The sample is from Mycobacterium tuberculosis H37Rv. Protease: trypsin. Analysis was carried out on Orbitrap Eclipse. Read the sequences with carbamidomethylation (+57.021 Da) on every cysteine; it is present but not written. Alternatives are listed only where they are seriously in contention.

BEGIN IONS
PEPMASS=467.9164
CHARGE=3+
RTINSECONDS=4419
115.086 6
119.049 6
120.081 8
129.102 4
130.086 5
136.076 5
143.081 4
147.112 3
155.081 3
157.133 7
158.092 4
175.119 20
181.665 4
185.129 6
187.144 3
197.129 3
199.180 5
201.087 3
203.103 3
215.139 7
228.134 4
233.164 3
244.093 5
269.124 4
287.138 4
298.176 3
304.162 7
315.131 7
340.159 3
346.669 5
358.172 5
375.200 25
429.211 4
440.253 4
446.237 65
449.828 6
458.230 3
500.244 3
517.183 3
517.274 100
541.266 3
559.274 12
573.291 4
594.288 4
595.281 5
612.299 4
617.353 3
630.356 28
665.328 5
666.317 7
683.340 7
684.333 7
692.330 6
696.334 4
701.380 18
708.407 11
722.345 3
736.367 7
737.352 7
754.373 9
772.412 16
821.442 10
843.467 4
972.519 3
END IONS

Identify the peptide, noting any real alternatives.
TTLNEAAALAAAER (99%)

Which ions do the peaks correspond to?
115.09 internal AA-CO | 143.08 internal AA | 157.13 internal AL-CO | 158.09 y1-NH3 | 175.12 y1 | 185.13 internal AL | 187.14 internal TL-CO | 197.13 internal TL-H2O | 201.09 internal EA | 203.10 b2 | 215.14 internal TL | 228.13 internal LN | 244.09 internal NE | 287.14 y2-NH3 | 298.18 b3-H2O | 304.16 y2 | 315.13 internal NEA | 358.17 y3-NH3 | 375.20 y3 | 429.21 y4-NH3 | 446.24 y4 | 500.24 y5-NH3 | 517.27 y5 | 541.27 b5-H2O | 559.27 b5 | 612.30 b6-H2O | 630.36 y6 | 683.34 b7-H2O | 754.37 b8-H2O | 843.47 y9 | 972.52 y10